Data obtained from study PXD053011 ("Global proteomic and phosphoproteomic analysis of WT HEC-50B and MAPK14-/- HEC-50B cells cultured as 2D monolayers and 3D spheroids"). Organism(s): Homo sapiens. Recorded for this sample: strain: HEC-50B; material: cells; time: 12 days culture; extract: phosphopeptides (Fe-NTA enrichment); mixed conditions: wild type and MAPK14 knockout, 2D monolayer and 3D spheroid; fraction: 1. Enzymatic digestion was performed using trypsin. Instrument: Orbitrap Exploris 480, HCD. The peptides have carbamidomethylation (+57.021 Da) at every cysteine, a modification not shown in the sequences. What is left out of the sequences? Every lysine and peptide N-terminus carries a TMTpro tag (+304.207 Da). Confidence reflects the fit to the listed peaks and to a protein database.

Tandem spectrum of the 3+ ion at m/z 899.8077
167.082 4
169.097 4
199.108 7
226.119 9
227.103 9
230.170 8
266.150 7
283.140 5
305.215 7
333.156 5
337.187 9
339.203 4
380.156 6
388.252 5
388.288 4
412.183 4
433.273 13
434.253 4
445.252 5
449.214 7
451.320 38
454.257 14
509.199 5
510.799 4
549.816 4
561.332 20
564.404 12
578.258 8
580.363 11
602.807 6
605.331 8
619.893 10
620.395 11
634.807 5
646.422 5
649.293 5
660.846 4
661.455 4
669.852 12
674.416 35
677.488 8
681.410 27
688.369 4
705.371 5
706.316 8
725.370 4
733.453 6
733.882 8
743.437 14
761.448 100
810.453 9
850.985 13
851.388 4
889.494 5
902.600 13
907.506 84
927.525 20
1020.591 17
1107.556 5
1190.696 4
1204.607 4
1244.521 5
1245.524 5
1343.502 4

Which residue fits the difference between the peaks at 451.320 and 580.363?
The step is 129.043; glutamate (E) has residue mass 129.043 and matches it.

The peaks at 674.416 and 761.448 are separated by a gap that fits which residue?
The residue matching the gap of 87.032 is serine (S), residue mass 87.032.

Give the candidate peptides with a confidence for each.
QQLSPS[Phospho]PGQEAGILPETEK
Assignment confidence: near certain, 98%

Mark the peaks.
199.108 (int PE-CO) | 227.103 (int PE) | 283.140 (int PGQ) | 305.215 (tag ion) | 412.183 (int PGQE) | 433.273 (b1) | 445.252 (y5-H2O^2+) | 451.320 (y1) | 454.257 (y5^2+) | 510.799 (y6^2+) | 561.332 (b2) | 580.363 (y2) | 646.422 (a3) | 674.416 (b3) | 681.410 (y3) | 733.453 (a4) | 743.437 (b4-H2O) | 761.448 (b4) | 810.453 (y4) | 889.494 (y5-H2O) | 907.506 (y5) | 927.525 (b6-H3PO4) | 1020.591 (y6) | 1190.696 (y8)

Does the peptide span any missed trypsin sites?
No missed cleavages.

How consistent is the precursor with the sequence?
Using the theoretical m/z of 899.8046, one obtains an error of +3.5 ppm.

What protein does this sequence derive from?
Cytoplasmic polyadenylation element-binding protein 4 (CPEB4, Q17RY0), residues 94 to 112.

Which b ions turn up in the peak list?
b1, b2, b3 and b4.